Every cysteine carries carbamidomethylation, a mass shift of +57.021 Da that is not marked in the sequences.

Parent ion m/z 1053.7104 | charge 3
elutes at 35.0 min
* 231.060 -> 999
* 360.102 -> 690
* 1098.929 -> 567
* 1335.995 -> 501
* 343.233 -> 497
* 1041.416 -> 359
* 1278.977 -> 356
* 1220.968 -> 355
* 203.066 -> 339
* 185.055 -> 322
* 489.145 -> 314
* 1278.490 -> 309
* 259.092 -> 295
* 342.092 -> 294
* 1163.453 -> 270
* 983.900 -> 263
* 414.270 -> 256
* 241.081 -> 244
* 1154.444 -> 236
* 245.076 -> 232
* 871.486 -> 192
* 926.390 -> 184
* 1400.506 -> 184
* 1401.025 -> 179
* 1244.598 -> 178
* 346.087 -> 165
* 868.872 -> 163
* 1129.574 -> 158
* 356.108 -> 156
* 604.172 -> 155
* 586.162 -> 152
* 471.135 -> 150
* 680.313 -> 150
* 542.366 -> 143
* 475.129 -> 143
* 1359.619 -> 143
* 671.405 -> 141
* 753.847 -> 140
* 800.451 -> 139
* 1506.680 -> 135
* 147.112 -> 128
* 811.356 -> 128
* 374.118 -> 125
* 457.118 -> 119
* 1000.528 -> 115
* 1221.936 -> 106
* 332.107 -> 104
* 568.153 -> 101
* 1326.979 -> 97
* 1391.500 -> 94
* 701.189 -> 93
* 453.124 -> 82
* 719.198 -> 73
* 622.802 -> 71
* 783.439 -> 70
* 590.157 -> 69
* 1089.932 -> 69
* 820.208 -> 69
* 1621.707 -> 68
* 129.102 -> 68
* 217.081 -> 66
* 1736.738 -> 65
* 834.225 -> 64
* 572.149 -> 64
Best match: DDEEDDDEDDDDDDFDDEEAEEKAPVK, confident, 99%
Modified residues: none; Elemental formula: C124H175N29O68; Intensity explained: 88%; Bond coverage: 24 of 26; Species: Homo sapiens; Neutral mass: 3158.109 Da; Stretches of unproven order: P25-V26
Peak annotations: 231.06 b2 | 360.10 b3 | 1098.93 y19^2+ | 1336.00 y23^2+ | 343.23 y3 | 1041.42 y18^2+ | 1220.97 y21^2+ | 203.07 a2 | 489.15 b4 | 1278.49 y22^2+ | 259.09 int(EE) | 342.09 b3-18 | 1163.45 y20^2+ | 983.90 y17^2+ | 414.27 y4 | 241.08 int(EE-18) | 1154.44 y20-18^2+ | 245.08 int(DE) | 871.49 y8 | 926.39 y16^2+ | 1400.51 y24^2+ | 1244.60 y11 | 346.09 int(DDD) | 868.87 y15^2+ | 1129.57 y10 | 356.11 int(DEE-18) | 604.17 b5 | 586.16 b5-18 | 471.14 b4-18 | 680.31 y12^2+ | 542.37 y5 | 475.13 int(EDDD) | 1359.62 y12 | 671.41 y6 | 753.85 y13^2+ | 800.45 y7 | 1506.68 y13 | 147.11 y1 | 811.36 y14^2+ | 374.12 int(DEE) | 1000.53 y9 | 332.11 a3 | 1326.98 y23-18^2+ | 1391.50 y24-18^2+ | 701.19 b6-18 | 719.20 b6 | 622.80 y11^2+ | 1089.93 y19-18^2+ | 1621.71 y14 | 129.10 y1-18 | 217.08 int(DE-28) | 1736.74 y15 | 834.23 b7

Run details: The sample originates from Homo sapiens. The fragments were produced by HCD.